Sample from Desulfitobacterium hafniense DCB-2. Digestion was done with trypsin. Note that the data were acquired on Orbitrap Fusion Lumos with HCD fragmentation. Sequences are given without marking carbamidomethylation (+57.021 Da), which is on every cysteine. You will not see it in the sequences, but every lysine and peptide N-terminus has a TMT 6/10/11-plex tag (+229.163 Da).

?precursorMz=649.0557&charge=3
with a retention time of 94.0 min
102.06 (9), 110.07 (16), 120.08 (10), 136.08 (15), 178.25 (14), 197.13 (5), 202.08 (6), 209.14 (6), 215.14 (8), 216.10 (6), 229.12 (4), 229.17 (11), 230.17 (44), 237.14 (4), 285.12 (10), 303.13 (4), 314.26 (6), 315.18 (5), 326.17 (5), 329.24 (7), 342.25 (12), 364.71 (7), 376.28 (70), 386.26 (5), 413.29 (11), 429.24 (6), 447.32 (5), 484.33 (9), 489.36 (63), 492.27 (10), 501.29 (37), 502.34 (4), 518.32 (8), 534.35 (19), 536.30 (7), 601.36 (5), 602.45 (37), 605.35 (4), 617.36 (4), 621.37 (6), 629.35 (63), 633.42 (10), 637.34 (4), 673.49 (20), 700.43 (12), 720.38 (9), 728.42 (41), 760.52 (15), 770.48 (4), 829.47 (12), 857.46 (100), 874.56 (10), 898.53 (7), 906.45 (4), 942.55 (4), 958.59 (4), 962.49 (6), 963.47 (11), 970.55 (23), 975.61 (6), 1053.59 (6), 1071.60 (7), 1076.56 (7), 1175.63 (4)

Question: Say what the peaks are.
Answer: 102.06 -> imm E, 197.13 -> int(IT-H2O), 202.08 -> int(NS), 215.14 -> int(IT), 216.10 -> int(TN), 229.12 -> int(VE), 230.17 -> tag ion, 285.12 -> int(TNS-H2O), 303.13 -> int(TNS), 329.24 -> b1, 376.28 -> y1, 386.26 -> b2, 489.36 -> y2, 501.29 -> b3, 601.36 -> a4, 602.45 -> y3, 629.35 -> b4, 673.49 -> y4, 700.43 -> a5, 728.42 -> b5, 760.52 -> y5, 829.47 -> a6, 857.46 -> b6, 874.56 -> y6, 942.55 -> a7, 958.59 -> y7-NH3, 970.55 -> b7, 975.61 -> y7, 1053.59 -> b8-H2O, 1071.60 -> b8

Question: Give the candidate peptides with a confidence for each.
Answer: VGDQVEITNSALLK
P(correct): 99%
Next best: none found
Likely also present: FDIDANGIVHVSAK/3 at m/z 648.71, with 447.32 -> y2, 492.27 -> b2, 534.35 -> y3, 605.35 -> b3, 633.42 -> y4, 720.38 -> b4, 770.48 -> y5, 962.49 -> b7